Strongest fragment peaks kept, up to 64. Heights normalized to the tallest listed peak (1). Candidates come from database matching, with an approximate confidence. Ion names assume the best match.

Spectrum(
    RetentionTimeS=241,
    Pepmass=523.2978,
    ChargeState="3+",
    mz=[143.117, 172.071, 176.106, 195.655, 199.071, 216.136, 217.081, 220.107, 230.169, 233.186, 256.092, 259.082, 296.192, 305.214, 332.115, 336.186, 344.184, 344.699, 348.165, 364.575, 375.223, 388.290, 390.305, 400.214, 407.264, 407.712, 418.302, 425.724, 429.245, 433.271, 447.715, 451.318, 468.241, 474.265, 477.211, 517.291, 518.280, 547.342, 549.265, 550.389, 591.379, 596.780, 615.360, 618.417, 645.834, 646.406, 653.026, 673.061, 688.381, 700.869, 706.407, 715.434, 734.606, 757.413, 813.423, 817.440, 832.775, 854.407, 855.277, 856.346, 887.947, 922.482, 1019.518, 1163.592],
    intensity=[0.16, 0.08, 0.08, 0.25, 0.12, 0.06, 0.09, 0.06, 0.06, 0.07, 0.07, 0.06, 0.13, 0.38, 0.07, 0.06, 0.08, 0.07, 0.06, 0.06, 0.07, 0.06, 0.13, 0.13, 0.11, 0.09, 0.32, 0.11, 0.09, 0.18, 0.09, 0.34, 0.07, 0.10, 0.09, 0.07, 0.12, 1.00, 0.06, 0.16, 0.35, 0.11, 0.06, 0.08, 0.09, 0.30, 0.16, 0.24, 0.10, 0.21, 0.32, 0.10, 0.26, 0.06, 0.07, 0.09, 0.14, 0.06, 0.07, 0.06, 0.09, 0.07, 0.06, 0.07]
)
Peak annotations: 451.318 y1; 591.379 y3; 296.192 y3++; 706.407 y4; 922.482 y6; 418.302 b1; 547.342 b2; 646.406 b3; 344.699 y4-H2O++; 817.440 y5-H2O; 715.434 b4-H2O; 390.305 a1; 618.417 a3; 517.291 p-H2O+++; 256.092 int(DGT[Dehydrated]); 305.214 cleaved tag
Possible identities:
* [TMTpro]-IEVSEDGT[Dehydrated]K[TMTpro], 85%
Mods: a TMTpro tag on the N-terminus, dehydration on T8 and a TMTpro tag on K9
Formula: C56[13C]14H116N12[15N]4O23
Theoretical neutral mass: 1566.8750 Da
Precursor error: -2.2 ppm
Intensity explained: 44%
From protein: Glia-derived nexin (SERPINE2, P07093)
Precursor neutral mass: 1566.872 Da

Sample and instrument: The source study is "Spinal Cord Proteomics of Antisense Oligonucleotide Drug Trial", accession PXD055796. Derived from Homo sapiens. Sample details: run type: fraction series; material: spinal cord tissue; extract: high-pH reversed-phase peptide fraction; fraction: 60. Enzyme: trypsin. Fragmentation by HCD; spectra measured on Orbitrap Astral.